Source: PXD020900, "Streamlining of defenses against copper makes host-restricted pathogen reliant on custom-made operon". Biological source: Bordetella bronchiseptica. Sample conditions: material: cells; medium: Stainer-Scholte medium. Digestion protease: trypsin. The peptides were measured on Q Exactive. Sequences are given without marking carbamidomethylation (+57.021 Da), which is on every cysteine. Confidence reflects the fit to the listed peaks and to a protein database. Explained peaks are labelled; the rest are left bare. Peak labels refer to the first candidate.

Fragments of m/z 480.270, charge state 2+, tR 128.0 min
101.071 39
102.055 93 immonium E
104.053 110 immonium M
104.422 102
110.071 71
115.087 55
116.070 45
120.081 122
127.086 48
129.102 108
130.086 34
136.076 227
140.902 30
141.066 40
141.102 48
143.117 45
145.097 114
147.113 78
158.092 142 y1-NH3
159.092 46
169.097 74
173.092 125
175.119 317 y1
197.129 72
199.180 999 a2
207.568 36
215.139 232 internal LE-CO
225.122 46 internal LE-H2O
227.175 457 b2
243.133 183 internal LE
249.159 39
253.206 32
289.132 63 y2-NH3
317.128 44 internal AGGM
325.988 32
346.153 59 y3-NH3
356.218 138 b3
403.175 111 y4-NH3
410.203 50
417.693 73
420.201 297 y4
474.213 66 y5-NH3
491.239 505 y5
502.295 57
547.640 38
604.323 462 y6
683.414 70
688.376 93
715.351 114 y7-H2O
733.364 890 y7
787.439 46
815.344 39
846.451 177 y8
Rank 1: LLELAGGMR - near certain, 99%
PTMs: none | Elemental formula: C41H74N12O12S | Intensity explained: 72% | Protein: NADH-quinone oxidoreductase subunit F (nuoF, A0ABR4RLX1) | Taxon: Bordetella bronchiseptica | Order not fixed by the main ion series: G6-M8